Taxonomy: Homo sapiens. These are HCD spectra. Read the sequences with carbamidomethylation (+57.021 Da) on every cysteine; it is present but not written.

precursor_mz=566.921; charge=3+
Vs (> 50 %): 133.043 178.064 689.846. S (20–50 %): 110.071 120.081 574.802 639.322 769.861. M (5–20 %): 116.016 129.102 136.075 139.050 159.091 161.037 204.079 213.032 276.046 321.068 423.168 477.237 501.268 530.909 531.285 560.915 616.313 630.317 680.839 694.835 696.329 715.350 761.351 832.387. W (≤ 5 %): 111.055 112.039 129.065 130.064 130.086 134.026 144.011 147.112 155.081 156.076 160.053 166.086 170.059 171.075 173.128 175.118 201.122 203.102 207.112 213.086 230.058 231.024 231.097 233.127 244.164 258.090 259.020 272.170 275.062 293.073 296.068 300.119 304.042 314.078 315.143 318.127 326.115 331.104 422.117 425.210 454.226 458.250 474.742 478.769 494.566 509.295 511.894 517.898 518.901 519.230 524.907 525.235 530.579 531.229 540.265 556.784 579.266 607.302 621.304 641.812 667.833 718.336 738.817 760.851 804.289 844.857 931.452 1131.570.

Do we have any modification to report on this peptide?
The answer is no.

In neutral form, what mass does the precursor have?
Result 1697.741 Da; calc: (m/z − 1.00728) × 3.

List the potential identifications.
CCTESLVNRRPCF
How sure: confident

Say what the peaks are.
imm F at 120.081, a1 at 133.043, y1 at 166.086, SL-CO internal at 173.128, SL internal at 201.122, TE-CO internal at 203.102, TE-H2O internal at 213.086, TE internal at 231.097, PC internal at 258.090, a2 at 293.073, TES-H2O internal at 300.119, TES internal at 318.127, b2 at 321.068, y2 at 326.115, b3 at 422.117, y3 at 423.168, y6++ at 425.210, y7++ at 474.742, y8++ at 531.285, prec-H2O+++ at 560.915, y9++ at 574.802, y4 at 579.266, y10-H2O++ at 630.317, y10++ at 639.322, y11-H2O++ at 680.839, y11++ at 689.846, y5-NH3 at 718.336, y12-H2O++ at 760.851, y12-NH3++ at 761.351, y12++ at 769.861, y6-NH3 at 832.387, y7-NH3 at 931.452, y9-NH3 at 1131.570

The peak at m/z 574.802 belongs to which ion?
Identity of m/z 574.802: y9++ - the last 9 residues (SLVNRRPCF), charge 2+.

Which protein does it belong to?
Albumin (ALB, P02768), residues 500 to 512.

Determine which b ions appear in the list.
b2 and b3.

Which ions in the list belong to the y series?
y1, y2, y3, y4, y6, y7, y8, y9, y10, y11 and y12.